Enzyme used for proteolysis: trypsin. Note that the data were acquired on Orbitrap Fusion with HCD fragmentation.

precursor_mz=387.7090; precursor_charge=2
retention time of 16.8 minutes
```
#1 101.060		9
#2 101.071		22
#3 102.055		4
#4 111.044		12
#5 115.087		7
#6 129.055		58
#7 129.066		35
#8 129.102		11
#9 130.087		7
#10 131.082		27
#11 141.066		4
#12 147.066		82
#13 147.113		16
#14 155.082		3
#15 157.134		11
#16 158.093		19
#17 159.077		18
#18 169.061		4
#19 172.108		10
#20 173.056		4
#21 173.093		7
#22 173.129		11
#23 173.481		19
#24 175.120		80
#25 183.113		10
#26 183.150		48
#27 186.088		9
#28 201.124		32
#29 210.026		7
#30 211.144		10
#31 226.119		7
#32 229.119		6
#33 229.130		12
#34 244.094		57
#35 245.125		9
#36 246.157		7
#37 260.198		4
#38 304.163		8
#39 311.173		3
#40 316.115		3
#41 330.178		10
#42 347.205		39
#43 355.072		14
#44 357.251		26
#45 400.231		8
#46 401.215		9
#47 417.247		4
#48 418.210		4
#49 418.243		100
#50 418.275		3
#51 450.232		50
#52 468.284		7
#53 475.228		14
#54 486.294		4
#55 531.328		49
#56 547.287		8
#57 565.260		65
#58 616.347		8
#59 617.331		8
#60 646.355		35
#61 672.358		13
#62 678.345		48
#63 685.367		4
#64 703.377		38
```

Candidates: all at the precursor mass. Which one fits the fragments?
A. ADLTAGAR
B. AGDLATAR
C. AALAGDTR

B

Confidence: high, 99%
Peak identities: y1 175.12, y2 246.16, y3 347.21, y4 418.24, y5 531.33, y6 646.36, y7 703.38, b2 129.07, b3 244.09, y1-NH3 158.09, y2-NH3 229.13, y3-NH3 330.18, y4-H2O 400.23, y4-NH3 401.22, y7-H2O 685.37, a2 101.07, internal AT-H2O 155.08, internal GD 173.06, internal AT 173.09, internal DL-CO 201.12, internal DL 229.12